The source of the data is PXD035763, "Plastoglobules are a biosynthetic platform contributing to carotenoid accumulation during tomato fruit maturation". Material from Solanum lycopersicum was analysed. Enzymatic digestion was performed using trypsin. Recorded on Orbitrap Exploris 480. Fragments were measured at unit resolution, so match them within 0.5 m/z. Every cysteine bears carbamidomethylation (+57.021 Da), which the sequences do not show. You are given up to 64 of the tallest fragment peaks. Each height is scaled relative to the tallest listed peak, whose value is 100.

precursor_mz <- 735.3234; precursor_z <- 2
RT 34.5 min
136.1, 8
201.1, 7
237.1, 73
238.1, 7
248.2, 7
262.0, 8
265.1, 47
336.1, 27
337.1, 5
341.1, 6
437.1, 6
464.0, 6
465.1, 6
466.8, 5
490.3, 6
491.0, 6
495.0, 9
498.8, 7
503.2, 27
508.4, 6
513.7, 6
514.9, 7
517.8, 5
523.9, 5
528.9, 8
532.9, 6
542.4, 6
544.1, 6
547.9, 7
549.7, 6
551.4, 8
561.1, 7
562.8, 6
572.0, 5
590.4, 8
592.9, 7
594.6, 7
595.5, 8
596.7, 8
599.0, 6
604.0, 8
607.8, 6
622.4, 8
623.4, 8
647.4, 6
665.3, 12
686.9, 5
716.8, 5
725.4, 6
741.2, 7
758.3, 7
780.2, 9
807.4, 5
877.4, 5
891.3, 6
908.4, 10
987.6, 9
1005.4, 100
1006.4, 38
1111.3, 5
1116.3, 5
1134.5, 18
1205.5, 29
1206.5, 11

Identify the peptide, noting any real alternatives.
TYAEPQDNSSETK
Match probability: 99%

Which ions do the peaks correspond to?
imm. Y at 136.1 | a2 at 237.1 | y2 at 248.2 | b2 at 265.1 | b3 at 336.1 | a4 at 437.1 | b4 at 465.1 | y9 2+ at 503.2 | y6-H2O at 647.4 | y6 at 665.3 | y7 at 780.2 | y8 at 908.4 | y9 at 1005.4 | y10 at 1134.5 | y11 at 1205.5 | y11 M+1 at 1206.5

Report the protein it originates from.
MSP domain-containing protein (LOC101244994, A0A3Q7F490), residues 161 to 173.

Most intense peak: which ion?
The peak at m/z 1005.4 belongs to y9, i.e. the last 9 residues (PQDNSSETK), charge 1+.

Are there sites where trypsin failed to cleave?
None present.